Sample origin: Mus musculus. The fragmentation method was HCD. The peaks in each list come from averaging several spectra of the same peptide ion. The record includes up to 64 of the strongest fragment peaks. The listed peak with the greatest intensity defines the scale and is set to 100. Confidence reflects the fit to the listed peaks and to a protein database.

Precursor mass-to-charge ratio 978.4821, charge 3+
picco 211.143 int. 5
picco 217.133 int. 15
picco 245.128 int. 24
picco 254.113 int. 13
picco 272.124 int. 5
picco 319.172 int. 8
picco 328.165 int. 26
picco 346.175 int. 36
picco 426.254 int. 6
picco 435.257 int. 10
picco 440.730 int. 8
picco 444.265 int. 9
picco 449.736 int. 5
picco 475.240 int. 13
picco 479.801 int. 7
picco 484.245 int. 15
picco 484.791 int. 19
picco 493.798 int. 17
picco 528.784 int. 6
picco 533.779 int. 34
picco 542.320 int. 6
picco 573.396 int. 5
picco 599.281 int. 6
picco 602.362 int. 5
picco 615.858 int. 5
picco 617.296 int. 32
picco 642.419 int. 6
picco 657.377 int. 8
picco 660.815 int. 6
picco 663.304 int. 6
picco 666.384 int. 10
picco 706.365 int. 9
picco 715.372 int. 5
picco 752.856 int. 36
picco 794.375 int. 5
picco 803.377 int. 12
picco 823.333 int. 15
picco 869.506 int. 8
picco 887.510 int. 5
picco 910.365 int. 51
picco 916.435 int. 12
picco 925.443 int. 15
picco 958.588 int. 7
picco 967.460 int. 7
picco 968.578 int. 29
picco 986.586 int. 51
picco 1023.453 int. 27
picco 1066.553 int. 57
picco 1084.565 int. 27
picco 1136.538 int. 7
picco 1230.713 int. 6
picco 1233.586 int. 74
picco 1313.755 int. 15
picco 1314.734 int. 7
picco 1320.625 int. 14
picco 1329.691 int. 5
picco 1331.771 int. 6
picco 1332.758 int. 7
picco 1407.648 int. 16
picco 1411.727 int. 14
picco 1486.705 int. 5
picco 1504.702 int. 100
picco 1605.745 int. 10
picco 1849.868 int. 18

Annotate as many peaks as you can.
y3 +GSR	319.172
y6 +SQE	663.304
y7 +C[Carbamidomethyl]	823.333
y8 +S	910.365
y9 +L	1023.453
y10 +L	1136.538
y11 +P	1233.586
y11²⁺	617.296
y12 +S	1320.625
y12²⁺	660.815
y13 +S	1407.648
y14 +P	1504.702
y14²⁺	752.856
y15 +T	1605.745
y15²⁺	803.377
y17 +PF	1849.868
y17²⁺	925.443
b3 +[iTRAQ4plex]-K[iTRAQ4plex]GV	573.396
b6²⁺ +S[Phospho]AS	449.736
b8 +SV	1084.565
b11²⁺ +PFT	715.372
y14-H2O	1486.705
y17-H2O²⁺	916.435
b4-H3PO4	642.419
b6-H2O²⁺	440.730
b7-H3PO4	887.510
b7-H3PO4²⁺	444.265
b7-H2O²⁺	484.245
b8-H3PO4	986.586
b8-H2O	1066.553
b8-H3PO4²⁺	493.798
b8-H2O²⁺	533.779
b9-H3PO4²⁺	542.320
b10-H3PO4	1230.713
b10-H3PO4²⁺	615.858
b11-H2O	1411.727
b11-H3PO4²⁺	666.384
b11-H2O²⁺	706.365
internal-PL	211.143
internal-PF-CO	217.133
internal-PF	245.128
internal-PSS-H2O	254.113
internal-PSS	272.124
internal-PFT-H2O	328.165
internal-PFT	346.175

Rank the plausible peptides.
[iTRAQ4plex]-K[iTRAQ4plex]GVS[Phospho]ASSVPFTPSSPLLSC[Carbamidomethyl]SQEGSR
Match probability: 85%
Runners-up: [iTRAQ4plex]-K[iTRAQ4plex]GVSAS[Phospho]SVPFTPSSPLLSC[Carbamidomethyl]SQEGSR [15%]